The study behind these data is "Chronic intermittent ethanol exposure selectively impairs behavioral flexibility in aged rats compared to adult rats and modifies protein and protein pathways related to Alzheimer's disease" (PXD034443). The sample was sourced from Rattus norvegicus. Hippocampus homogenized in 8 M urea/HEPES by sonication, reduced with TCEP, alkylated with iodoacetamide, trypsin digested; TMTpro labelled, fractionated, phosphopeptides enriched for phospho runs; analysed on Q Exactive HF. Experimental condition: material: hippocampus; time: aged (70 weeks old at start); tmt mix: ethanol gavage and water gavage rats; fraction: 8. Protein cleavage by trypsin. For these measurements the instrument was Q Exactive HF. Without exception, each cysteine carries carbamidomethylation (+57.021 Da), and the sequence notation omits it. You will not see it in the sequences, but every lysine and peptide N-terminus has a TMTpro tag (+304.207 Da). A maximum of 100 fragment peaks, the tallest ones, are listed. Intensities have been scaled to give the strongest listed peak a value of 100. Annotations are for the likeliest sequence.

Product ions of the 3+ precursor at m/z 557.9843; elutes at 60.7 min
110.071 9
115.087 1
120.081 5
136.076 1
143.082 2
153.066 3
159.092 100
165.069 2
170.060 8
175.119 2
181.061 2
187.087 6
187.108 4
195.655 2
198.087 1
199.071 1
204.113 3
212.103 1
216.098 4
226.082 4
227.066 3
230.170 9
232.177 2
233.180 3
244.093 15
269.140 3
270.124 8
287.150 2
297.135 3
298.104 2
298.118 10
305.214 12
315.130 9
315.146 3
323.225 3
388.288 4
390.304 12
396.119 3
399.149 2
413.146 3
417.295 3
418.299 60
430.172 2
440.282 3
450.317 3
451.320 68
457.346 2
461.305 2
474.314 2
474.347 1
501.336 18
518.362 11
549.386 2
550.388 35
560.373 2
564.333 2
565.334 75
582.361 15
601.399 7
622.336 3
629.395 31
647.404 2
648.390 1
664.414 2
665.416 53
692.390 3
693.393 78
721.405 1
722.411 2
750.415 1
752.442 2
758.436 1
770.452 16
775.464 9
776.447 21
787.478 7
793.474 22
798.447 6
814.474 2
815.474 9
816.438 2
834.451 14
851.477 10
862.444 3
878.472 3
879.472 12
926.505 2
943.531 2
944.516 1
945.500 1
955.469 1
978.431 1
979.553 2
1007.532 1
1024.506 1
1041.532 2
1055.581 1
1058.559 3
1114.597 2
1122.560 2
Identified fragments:
| m/z | ion |
|---|---|
| 159.092 | W immonium |
| 216.098 | internal QD-CO |
| 244.093 | internal QD |
| 287.150 | internal QW-CO |
| 305.214 | intact tag |
| 315.146 | internal QW |
| 390.304 | a1 |
| 418.299 | b1 |
| 430.172 | internal WQD |
| 451.320 | y1 |
| 501.336 | b2-CH4SO |
| 550.388 | y2 |
| 565.334 | b2 |
| 629.395 | b3-CH4SO |
| 647.404 | y3-H2O |
| 648.390 | y3-NH3 |
| 665.416 | y3 |
| 693.393 | b3 |
| 775.464 | y4-H2O |
| 776.447 | y4-NH3 |
| 793.474 | y4 |
| 815.474 | b4-CH4SO |
| 851.477 | a4 |
| 862.444 | b4-NH3 |
| 879.472 | b4 |
| 943.531 | b5-CH4SO |
| 979.553 | y5 |
| 1007.532 | b5 |
| 1058.559 | b6-CH4SO |
| 1122.560 | b6 |
Proposed sequence: IM[Oxidation]QWQDVK, probability 0.99
Modifications: oxidation on M2
Formula: C63[13C]14H124N14[15N]4O20S
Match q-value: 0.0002
Precursor neutral mass: 1670.931 Da
Order not shown by the fragments: none